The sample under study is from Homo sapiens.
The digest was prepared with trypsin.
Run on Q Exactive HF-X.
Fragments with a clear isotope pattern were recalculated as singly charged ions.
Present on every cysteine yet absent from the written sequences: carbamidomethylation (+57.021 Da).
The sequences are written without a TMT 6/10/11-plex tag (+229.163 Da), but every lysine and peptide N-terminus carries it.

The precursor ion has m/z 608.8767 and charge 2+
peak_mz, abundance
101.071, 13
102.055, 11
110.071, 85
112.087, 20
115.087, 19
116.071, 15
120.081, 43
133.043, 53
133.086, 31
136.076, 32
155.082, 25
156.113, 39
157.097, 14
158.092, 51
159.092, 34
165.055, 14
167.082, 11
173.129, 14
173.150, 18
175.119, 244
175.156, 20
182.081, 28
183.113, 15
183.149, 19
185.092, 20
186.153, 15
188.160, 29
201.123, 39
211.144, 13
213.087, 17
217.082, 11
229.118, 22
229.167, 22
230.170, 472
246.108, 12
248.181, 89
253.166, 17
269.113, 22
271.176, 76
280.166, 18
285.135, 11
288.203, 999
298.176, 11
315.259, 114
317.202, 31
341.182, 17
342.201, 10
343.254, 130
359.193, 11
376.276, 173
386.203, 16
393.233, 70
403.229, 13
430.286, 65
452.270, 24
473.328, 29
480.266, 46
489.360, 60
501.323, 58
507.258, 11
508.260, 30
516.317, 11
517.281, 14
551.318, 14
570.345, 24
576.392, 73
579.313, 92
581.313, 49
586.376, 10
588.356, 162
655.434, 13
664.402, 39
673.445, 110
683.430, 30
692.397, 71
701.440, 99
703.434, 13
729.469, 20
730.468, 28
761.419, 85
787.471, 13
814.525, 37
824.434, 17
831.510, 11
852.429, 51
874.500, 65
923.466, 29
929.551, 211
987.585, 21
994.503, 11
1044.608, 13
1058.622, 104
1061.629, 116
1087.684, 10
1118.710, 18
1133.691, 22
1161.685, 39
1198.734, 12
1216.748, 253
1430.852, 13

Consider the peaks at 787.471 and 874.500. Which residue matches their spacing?
Delta = 87.029; match: serine (S) (residue mass 87.032).

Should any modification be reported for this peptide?
None to report.

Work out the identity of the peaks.
175.119 = y1 +R; 288.203 = y2 +L; 403.229 = y3 +D; 516.317 = y4 +L; 787.471 = y7 +ASI; 874.500 = y8 +S; 343.254 = b1 +I; 430.286 = b2 +S; 501.323 = b3 +A; 588.356 = b4 +S; 701.440 = b5 +I; 814.525 = b6 +L; 929.551 = b7 +D; 158.092 = y1-NH3; 271.176 = y2-NH3; 386.203 = y3-NH3; 570.345 = b4-H2O; 683.430 = b5-H2O; 315.259 = a1; 473.328 = a3; 673.445 = a5; 1216.748 = prec; 173.129 = internal SI-CO; 183.113 = internal SI-H2O; 201.123 = internal SI; 229.118 = internal LD; 246.108 = internal SAS; 342.201 = internal ILD; 359.193 = internal SASI; 112.087 = R-NH3 immonium; 230.170 = tag ion

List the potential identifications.
ISASILDLR (confidence 99%)